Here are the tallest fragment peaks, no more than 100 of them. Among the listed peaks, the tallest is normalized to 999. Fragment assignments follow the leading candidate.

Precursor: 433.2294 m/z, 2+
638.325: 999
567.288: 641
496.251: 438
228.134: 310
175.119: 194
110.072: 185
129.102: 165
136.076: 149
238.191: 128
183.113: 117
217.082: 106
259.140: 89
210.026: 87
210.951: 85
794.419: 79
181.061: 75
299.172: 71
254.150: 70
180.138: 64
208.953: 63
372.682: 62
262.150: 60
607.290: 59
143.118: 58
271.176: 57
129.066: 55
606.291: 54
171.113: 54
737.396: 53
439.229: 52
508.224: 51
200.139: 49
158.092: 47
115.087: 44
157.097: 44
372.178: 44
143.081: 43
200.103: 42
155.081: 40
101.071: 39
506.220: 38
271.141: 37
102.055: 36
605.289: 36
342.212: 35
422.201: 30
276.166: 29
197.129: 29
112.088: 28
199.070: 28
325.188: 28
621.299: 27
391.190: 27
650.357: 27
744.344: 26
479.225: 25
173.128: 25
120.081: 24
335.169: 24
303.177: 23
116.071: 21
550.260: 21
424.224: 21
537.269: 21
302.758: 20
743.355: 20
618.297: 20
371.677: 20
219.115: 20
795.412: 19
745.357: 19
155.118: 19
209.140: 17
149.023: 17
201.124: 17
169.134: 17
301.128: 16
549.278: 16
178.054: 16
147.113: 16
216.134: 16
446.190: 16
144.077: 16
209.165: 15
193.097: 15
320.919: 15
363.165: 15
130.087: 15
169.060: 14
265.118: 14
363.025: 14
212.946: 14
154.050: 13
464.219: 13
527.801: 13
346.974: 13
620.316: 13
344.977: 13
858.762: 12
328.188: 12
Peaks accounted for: [(175.119, "y1 +R"), (262.150, "y2 +S"), (496.251, "y4 +SF"), (567.288, "y5 +A"), (638.325, "y6 +A"), (737.396, "y7 +V"), (228.134, "b2 +QV"), (299.172, "b3 +A"), (158.092, "y1-NH3"), (479.225, "y4-NH3"), (549.278, "y5-H2O"), (550.260, "y5-NH3"), (620.316, "y6-H2O"), (621.299, "y6-NH3"), (439.229, "b5-H2O"), (101.071, "a1"), (200.139, "a2"), (271.176, "a3"), (424.224, "p-H2O++"), (115.087, "int AA-CO"), (143.081, "int AA"), (143.118, "int VA-CO"), (171.113, "int VA"), (112.088, "immonium R-NH3"), (120.081, "immonium F")]
Likeliest peptide: QVAASFSR
Estimated probability: 0.99
Mods: none | Chemical formula: C37H60N12O12 | Error: -1.3 ppm | Bond coverage: 6 of 7 | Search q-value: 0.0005 | Observed mass: 864.444 Da | Order not fixed by the main ion series: S5-F6

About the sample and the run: Proteolytic enzyme: trypsin.